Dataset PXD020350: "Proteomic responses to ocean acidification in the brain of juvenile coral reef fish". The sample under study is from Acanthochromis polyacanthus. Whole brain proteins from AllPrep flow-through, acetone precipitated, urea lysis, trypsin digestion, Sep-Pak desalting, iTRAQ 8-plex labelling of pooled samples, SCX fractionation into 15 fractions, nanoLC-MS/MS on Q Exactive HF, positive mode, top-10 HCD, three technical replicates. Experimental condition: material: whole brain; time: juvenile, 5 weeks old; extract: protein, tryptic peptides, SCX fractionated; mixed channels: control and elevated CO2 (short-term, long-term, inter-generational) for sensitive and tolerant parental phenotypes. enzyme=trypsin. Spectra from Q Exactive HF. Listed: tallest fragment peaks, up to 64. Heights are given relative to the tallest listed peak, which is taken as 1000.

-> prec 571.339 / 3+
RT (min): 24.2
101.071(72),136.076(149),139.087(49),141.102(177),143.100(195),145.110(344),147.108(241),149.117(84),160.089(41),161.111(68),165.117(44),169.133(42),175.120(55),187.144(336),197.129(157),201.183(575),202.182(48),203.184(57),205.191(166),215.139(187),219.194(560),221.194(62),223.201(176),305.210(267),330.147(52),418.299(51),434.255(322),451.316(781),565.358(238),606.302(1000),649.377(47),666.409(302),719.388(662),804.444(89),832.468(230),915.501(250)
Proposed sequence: [+304.2054]-EGDIITLTNK[+304.2054], probability 0.99
Modified residues: an iTRAQ 8-plex tag on the N-terminus and an iTRAQ 8-plex tag on K10
Formula: C61[13C]14H130N18[15N]2O24
Matched intensity: 58%
Bonds covered: 7 of 9
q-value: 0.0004
Order not fixed by the main ion series: G2-D3, T6-L7
Assigned peaks: 451.316: y1, 565.358: y2, 666.409: y3, 434.255: b1, 606.302: b3, 719.388: b4, 832.468: b5, 649.377: y3-NH3, 915.501: b6-H2O, 187.144: int. IT-CO, 197.129: int. IT-H2O, 215.139: int. IT, 305.210: intact tag